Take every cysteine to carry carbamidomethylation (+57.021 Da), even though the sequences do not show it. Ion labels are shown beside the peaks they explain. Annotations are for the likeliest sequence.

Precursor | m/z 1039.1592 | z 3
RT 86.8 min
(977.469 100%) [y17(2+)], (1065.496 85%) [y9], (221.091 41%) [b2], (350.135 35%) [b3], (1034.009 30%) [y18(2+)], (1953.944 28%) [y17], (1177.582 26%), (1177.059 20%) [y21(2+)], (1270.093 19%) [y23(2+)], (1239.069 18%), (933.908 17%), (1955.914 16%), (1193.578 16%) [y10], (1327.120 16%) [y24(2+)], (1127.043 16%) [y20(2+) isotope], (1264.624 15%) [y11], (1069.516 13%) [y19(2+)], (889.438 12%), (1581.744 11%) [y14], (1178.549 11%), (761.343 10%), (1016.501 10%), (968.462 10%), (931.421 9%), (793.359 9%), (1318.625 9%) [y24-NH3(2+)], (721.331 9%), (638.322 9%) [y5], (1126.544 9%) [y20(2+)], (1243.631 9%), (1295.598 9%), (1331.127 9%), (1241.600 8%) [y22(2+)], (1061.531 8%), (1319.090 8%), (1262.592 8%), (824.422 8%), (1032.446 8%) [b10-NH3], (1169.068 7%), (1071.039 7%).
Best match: GYELNGETNALPFQTSEAKPSNESYNVR, probability 99%
Modifications: none
Theoretical neutral mass: 3114.4530 Da
Precursor mass error: +0.9 ppm
Explained intensity: 68%
Bonds covered: 15 of 27
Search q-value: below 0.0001
Protein match: Lipoprotein (BATR1942_00815, A0ABM5LTM9)
Location: 177-204
Protein's organism: Bacillus atrophaeus

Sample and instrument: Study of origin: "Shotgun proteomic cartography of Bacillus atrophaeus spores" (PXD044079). The specimen is from Bacillus atrophaeus ATCC 9372. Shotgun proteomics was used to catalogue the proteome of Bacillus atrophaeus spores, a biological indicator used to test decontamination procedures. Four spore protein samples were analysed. Sample details: strain: ATCC 9372; material: spores; extract: SDS-PAGE single band, trypsin digest. Enzyme: trypsin. Instrument | Q Exactive HF.